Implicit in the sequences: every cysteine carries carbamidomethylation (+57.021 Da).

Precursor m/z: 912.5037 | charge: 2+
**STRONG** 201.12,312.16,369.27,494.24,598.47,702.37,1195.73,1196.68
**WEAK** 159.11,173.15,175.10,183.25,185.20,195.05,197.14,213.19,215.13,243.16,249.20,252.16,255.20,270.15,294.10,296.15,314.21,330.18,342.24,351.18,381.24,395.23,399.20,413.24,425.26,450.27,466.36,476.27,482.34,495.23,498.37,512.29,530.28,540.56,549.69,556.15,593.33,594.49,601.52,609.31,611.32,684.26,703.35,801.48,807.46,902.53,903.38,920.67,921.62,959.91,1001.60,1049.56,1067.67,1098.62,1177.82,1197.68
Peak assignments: 702.37 [y6+] | 801.48 [y7+] | 902.53 [y8+] | 1001.60 [y9+] | 1098.62 [y10+] | 1195.73 [y11+] | 598.47 [y11++] | 201.12 [b2+] | 314.21 [b3+] | 530.28 [b5+] | 183.25 [b2-H2O+] | 296.15 [b3-H2O+] | 425.26 [b4-H2O+] | 512.29 [b5-H2O+] | 611.32 [b6-H2O+] | 173.15 [a2+] | 703.35 [y6+ isotope] | 903.38 [y8+ isotope] | 1196.68 [y11+ isotope]
Call: TVLESVPPVTVPSEIEK
Confidence: 99%
Not ruled out: n/a
Formula: C82H138N18O28
Monoisotopic mass: 1822.9928 Da
Share of listed intensity explained: 53%
Precursor neutral mass: 1822.993 Da

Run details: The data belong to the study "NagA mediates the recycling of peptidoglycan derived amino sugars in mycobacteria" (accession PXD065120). Species: Mycolicibacterium smegmatis. Recorded for this sample: material: whole cells; medium: Middlebrook 7H9; time: mid-exponential phase (OD600 0.8); genotype: wild type. Digestion was done with trypsin. Tandem mass spectra were obtained on Orbitrap Fusion. Fragment tolerance: 0.5 m/z.